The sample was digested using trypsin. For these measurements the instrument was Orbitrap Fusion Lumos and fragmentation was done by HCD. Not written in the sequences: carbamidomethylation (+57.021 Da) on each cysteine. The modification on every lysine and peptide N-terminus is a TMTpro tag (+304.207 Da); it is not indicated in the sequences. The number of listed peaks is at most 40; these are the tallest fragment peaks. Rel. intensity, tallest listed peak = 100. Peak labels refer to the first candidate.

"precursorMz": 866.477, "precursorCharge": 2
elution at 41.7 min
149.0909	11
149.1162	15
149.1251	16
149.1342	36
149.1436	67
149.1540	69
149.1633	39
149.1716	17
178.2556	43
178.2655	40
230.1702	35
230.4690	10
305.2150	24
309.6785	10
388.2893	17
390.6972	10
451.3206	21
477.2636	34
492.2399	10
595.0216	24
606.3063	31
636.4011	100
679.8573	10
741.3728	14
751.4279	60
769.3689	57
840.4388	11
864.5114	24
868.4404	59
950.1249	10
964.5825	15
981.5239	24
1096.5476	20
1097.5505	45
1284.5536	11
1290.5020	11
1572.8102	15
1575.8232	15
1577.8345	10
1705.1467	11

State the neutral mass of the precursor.
From (m/z − 1.00728) × 2 we get 1730.939 Da.

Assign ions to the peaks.
y1 451.32, y3 636.40, y4 751.43, y5 864.51, b2 477.26, b3 606.31, b4 769.37, b5 868.44, b6 981.52, b7 1096.55, a4 741.37, a5 840.44, tag ion 305.22

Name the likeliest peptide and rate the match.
{"GDEYVIN[Deamidated]GQK": "99%"}

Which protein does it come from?
Medium-chain specific acyl-CoA dehydrogenase, mitochondrial (Acadm, P45952), residues 180 to 189.

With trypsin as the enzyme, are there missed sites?
Zero missed sites.